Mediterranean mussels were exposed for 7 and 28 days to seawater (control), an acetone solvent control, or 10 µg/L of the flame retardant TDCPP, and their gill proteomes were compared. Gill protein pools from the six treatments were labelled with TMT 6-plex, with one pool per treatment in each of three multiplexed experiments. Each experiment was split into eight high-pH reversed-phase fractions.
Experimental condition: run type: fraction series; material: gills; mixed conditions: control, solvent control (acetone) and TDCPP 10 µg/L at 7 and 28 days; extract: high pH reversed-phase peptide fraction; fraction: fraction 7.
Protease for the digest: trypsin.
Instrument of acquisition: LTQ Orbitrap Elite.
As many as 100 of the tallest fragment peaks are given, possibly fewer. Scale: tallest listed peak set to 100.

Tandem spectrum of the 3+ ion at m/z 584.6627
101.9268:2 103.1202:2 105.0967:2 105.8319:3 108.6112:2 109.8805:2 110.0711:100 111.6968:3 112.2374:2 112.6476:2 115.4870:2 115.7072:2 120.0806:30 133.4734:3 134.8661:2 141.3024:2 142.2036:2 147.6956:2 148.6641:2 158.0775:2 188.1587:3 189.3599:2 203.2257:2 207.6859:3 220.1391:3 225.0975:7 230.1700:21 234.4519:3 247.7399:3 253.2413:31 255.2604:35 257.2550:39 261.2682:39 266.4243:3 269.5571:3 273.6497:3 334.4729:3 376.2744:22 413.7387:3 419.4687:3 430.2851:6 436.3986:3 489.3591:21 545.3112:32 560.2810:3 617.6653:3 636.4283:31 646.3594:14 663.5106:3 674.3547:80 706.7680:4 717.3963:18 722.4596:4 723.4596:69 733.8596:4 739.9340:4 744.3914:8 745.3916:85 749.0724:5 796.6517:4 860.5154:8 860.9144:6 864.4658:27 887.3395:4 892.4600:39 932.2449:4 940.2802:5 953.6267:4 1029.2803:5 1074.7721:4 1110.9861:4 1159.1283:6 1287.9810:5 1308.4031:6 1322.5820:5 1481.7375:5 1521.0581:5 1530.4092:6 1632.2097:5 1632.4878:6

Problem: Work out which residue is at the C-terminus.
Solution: Lysine, written K.

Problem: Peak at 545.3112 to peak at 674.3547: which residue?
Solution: A gap of 129.0435 fits glutamate (E), residue mass 129.0426.

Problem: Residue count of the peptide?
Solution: It has 11 residues.

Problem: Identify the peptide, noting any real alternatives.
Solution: [+229.1629]-SIDEAFHSFLK[+229.1629] (99%)

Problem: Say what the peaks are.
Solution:
- 110.0711: immonium H
- 120.0806: immonium F
- 225.0975: internal HS
- 230.1700: tag ion
- 376.2744: y1
- 430.2851: b2
- 489.3591: y2
- 545.3112: b3
- 636.4283: y3
- 646.3594: a4
- 674.3547: b4
- 717.3963: a5
- 723.4596: y4
- 745.3916: b5
- 860.5154: y5
- 864.4658: a6
- 892.4600: b6

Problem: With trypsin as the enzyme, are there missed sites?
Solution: None present.

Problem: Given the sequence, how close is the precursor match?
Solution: The calculated m/z equals 584.6626; accordingly, the error equals +0.2 ppm.

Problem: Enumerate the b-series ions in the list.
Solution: b2, b3, b4, b5 and b6.

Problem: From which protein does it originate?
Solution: Heat shock 70 kDa protein (MGAL_10B050492, A0A8B6ET28), residues 259 to 269 (not unique: other genes encoding it, 1).